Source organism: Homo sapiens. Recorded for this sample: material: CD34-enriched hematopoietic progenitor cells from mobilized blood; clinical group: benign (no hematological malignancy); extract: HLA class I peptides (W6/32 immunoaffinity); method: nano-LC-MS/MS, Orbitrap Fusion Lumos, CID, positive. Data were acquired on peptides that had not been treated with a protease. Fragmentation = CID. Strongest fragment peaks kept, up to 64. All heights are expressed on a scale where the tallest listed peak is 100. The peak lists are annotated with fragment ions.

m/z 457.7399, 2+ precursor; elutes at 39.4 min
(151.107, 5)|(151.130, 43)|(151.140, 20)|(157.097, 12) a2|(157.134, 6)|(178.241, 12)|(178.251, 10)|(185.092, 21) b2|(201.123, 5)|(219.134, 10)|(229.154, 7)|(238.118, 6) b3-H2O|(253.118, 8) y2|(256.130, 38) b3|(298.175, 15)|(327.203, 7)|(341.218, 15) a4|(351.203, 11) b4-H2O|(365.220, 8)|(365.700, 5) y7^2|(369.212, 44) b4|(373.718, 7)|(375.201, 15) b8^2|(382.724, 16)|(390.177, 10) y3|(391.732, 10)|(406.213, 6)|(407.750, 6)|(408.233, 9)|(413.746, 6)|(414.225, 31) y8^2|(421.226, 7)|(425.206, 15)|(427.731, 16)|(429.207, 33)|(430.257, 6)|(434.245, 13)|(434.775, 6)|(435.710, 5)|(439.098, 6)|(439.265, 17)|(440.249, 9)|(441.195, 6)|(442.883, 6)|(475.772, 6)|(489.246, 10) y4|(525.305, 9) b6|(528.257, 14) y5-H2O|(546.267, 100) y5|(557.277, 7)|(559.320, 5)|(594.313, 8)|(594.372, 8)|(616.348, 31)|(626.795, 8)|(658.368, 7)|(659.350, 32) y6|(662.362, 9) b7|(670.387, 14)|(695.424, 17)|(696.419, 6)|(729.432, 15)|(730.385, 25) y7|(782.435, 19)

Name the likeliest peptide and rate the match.
SPALGVHSF
ID confidence: almost certain

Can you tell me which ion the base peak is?
m/z 546.267 = y5; the last 5 residues (GVHSF), charge 1+.

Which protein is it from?
Anaphase-promoting complex subunit 1 (ANAPC1, Q9H1A4), residues 355 to 363.

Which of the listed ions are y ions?
y2, y3, y4, y5, y6, y7 and y8.

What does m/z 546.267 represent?
m/z 546.267 is y5: the last 5 residues (GVHSF), charge 1+.